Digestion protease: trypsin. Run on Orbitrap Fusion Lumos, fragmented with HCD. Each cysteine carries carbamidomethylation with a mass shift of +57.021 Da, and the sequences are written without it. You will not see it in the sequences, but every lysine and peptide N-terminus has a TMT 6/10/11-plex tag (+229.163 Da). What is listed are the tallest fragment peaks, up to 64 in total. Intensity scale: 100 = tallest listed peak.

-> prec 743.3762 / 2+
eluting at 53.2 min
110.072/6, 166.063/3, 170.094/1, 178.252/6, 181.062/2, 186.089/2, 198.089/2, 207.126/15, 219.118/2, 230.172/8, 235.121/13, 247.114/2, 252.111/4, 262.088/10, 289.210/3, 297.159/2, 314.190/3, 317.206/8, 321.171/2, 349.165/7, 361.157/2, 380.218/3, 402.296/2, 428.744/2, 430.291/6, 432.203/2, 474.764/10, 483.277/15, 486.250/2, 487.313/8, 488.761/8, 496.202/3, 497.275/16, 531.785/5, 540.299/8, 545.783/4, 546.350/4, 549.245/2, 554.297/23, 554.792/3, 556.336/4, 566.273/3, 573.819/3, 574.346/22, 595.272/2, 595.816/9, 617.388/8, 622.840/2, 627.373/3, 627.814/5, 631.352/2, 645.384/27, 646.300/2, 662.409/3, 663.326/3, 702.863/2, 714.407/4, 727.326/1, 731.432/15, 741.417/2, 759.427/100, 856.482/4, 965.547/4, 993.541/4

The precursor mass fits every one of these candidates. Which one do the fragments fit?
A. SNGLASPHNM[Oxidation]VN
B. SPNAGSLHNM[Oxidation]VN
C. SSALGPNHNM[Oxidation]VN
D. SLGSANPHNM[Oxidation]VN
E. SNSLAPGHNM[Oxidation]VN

The answer is D. Ion matches (b and y): 8 for A, 6 for B, 7 for C, 12 for D and 7 for E.

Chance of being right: 99%
What each peak is: {"727.326": "y6", "317.206": "b1", "430.291": "b2", "487.313": "b3", "574.346": "b4", "645.384": "b5", "759.427": "b6", "856.482": "b7", "993.541": "b8", "497.275": "b8++", "554.297": "b9++", "627.814": "b10++", "361.157": "y3-H2O", "566.273": "y5-CH4SO", "663.326": "y6-CH4SO", "556.336": "b4-H2O", "627.373": "b5-H2O", "741.417": "b6-H2O", "488.761": "b8-NH3++", "545.783": "b9-NH3++", "289.210": "a1", "402.296": "a2", "546.350": "a4", "617.388": "a5", "731.432": "a6", "965.547": "a8", "186.089": "int(AN)", "207.126": "int(PH-CO)", "219.118": "int(M[Oxidation]V-CO)", "235.121": "int(PH)", "247.114": "int(M[Oxidation]V)", "252.111": "int(HN)", "262.088": "int(NM[Oxidation])", "349.165": "int(NPH)", "496.202": "int(PHNM[Oxidation])", "595.272": "int(PHNM[Oxidation]V)", "110.072": "immonium H", "230.172": "tag ion"}